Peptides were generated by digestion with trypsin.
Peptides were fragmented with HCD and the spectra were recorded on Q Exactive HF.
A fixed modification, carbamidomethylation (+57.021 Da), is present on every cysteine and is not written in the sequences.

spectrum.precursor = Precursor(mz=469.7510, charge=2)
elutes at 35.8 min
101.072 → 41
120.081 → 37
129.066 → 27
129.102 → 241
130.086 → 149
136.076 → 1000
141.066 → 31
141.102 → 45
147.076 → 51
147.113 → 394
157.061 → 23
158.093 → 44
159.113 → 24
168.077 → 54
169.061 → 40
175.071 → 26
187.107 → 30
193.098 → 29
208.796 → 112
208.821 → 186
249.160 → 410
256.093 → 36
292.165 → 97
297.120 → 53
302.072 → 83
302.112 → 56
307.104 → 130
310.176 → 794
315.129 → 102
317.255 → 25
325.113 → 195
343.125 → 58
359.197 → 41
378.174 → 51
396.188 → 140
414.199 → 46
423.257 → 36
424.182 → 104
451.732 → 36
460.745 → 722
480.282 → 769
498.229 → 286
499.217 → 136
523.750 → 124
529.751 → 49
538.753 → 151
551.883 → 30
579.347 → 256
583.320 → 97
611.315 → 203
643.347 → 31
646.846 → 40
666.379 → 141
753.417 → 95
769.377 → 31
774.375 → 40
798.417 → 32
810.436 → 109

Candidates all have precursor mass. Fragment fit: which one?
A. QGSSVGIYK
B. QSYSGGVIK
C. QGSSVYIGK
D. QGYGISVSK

Choice A (QGSSVGIYK). Matches (b and y ions) = 8 for A, 2 for B, 6 for C and 3 for D.

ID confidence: 0.99
Peak labels: immonium Y (136.08), y2 (310.18), y4 (480.28), p-H2O++ (460.75), y1 (147.11), b6-H2O (498.23), y5 (579.35), y1-H2O (129.10), b7-H2O (611.32), y1-NH3 (130.09), y6 (666.38), b6-NH3 (499.22), y8 (810.44), y2-H2O (292.17), y7 (753.42), b4-NH3 (343.13), b2-H2O (168.08), internal-SS-CO (147.08), a2 (158.09), a1 (101.07), b8-H2O (774.38), b2-NH3 (169.06), b3-NH3 (256.09), y3 (423.26), internal-SV (187.11), internal-SS (175.07), internal-SV-CO (159.11), internal-SS-H2O (157.06)